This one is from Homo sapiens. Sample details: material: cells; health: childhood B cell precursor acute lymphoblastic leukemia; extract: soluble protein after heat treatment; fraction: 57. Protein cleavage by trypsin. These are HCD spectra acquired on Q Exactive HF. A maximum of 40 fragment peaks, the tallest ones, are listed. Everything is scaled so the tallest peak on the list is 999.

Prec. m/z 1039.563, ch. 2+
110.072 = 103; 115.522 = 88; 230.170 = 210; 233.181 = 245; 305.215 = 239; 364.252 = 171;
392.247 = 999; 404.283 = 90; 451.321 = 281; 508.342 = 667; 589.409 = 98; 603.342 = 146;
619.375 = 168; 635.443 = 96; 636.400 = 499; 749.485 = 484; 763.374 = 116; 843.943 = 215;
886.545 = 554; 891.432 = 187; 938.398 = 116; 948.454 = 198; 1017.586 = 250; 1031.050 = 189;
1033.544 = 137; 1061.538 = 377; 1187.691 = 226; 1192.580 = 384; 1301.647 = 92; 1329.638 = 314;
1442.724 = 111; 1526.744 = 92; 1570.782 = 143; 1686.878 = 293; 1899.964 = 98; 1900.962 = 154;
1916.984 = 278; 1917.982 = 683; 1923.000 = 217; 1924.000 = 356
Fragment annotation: 451.321 (y1 +K[TMTpro]), 508.342 (y2 +G), 636.400 (y3 +Q), 749.485 (y4 +L), 886.545 (y5 +H), 1017.586 (y6 +M), 1187.691 (y8 +GL), 1686.878 (y12), 843.943 (y12++), 392.247 (b1 +[TMTpro]-S), 603.342 (b3 +PN), 763.374 (b4 +C[Carbamidomethyl]), 891.432 (b5 +Q), 948.454 (b6 +G), 1061.538 (b7 +L), 1192.580 (b8 +M), 1329.638 (b9 +H), 1442.724 (b10 +L), 1570.782 (b11 +Q), 619.375 (y3-NH3), 364.252 (a1), 1033.544 (a7), 1301.647 (a9), 1031.050 (p-NH3++), 110.072 (H immonium), 305.215 (tag ion)
Proposed peptide: [TMTpro]-SPNC[Carbamidomethyl]QGLMHLQGK[TMTpro] (very high)
Chemical formula: C76[13C]14H150N22[15N]4O25S2; Theoretical neutral mass: 2077.1058 Da; Matched intensity: 73%; Bond coverage: 11 of 12; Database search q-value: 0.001; Protein's organism: Homo sapiens; Residues whose order the peaks leave open: P2-N3